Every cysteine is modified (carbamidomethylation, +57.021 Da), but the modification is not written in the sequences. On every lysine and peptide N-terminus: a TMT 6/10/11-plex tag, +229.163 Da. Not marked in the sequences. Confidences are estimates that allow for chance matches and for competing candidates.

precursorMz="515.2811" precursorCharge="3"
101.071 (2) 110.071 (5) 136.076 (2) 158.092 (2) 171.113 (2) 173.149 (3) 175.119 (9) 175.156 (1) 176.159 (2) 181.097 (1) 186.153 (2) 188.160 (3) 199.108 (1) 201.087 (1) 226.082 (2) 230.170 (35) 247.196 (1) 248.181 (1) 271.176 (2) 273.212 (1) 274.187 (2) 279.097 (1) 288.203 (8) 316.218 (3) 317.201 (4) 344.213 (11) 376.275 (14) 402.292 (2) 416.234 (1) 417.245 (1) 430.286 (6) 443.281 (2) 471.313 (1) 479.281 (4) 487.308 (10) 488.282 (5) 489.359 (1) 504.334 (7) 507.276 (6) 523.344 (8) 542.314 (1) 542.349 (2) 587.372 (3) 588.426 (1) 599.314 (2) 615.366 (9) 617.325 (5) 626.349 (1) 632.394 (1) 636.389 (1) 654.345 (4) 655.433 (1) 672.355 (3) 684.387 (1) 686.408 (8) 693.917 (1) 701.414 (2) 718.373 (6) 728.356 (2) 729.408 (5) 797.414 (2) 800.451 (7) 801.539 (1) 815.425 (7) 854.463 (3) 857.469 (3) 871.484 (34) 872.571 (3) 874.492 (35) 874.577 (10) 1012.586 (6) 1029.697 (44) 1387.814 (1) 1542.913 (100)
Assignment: SLGQNPTEAELR (99%)
PTMs: only the fixed ones | Molecular formula: C62[13C]4H111N18[15N]O23 | Calculated monoisotopic mass: 1542.8205 Da | Precursor error: +0.6 ppm | Share of listed intensity explained: 26% | Backbone bonds with an ion: 11 of 11 | Protein match: Calmodulin-like protein 3 (CALML3, P27482) | Location: 39-50 | Protein's organism: Homo sapiens | Observed mass: 1542.821 Da | Order not fixed by the main ion series: none
Ions assigned:
y(1) 175.119
y(2) 288.203
y(3) 417.245
y(4) 488.282
y(5) 617.325
y(6) 718.373
y(7) 815.425
b(1) 317.201
b(2) 430.286
b(3) 487.308
b(4) 615.366
b(5) 729.408
y(1)-NH3 158.092
y(2)-NH3 271.176
y(5)-H2O 599.314
y(7)-H2O 797.414
a(2) 402.292
a(4) 587.372
a(5) 701.414
imm(Q) 101.071
tag ion 230.170

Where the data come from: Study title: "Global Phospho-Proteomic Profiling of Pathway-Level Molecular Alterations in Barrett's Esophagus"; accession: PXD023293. The sample analysed here came from Homo sapiens. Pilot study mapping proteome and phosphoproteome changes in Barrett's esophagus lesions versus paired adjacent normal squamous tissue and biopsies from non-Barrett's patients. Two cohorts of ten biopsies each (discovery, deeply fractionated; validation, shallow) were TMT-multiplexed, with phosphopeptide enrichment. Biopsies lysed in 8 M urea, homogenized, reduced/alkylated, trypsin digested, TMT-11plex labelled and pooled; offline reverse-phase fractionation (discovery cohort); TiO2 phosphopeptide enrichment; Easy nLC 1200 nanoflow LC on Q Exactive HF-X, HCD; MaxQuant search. Conditions of this sample: material: esophageal biopsy; multiplexed: Barrett's esophagus, paired adjacent normal and non-Barrett's control biopsies. Enzyme used for proteolysis: trypsin. MS used: Q Exactive HF-X. Fragments with a clear isotope pattern were recalculated as singly charged ions.